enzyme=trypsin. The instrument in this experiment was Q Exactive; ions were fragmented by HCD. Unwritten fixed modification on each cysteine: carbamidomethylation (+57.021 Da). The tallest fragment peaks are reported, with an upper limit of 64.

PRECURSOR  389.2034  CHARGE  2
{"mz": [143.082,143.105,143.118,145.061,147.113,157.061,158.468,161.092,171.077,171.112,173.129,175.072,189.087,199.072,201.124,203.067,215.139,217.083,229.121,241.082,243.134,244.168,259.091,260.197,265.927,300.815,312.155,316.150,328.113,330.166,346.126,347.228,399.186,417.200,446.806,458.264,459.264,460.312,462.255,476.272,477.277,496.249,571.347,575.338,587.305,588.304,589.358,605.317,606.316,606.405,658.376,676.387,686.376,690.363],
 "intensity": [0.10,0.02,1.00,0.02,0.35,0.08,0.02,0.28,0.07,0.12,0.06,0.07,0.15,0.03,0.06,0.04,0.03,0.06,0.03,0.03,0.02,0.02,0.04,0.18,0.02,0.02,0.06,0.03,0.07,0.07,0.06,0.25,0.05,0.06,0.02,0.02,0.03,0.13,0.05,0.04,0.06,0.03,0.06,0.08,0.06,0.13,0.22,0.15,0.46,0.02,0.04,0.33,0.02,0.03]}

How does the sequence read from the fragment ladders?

Precursor m/z 389.2034, charge 2+, neutral mass 776.392 Da.

y ladder (C-terminus first), start = water + proton (19.018):
y1 147.113: +128.095 = K
y2 260.197: +113.084 = L/I
y3 347.228: +87.031 = S
y4 462.255: +115.027 = D
y5 575.338: +113.083 = L/I
y6 690.363: +115.025 = D
Taking the last y ion from MH+ leaves 87.04 = S

The b-ion series, read from the N-terminus, with a start of 1.007 (one proton):
b2 203.067: +202.060 = maybe A + M, or D + S; order not shown
b3 316.150: +113.083 = L/I

Matched peptide: SDLDSLK. Calculated mass: 776.392 Da. The masses do not tell L from I, so that choice is not read from the ladders.

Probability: 0.99
Ion assignments: 147.113 -> y1 | 347.228 -> y3 | 260.197 -> y2 | 575.338 -> y5 | 175.072 -> a2 | 462.255 -> y4 | 203.067 -> b2 | 316.150 -> b3 | 690.363 -> y6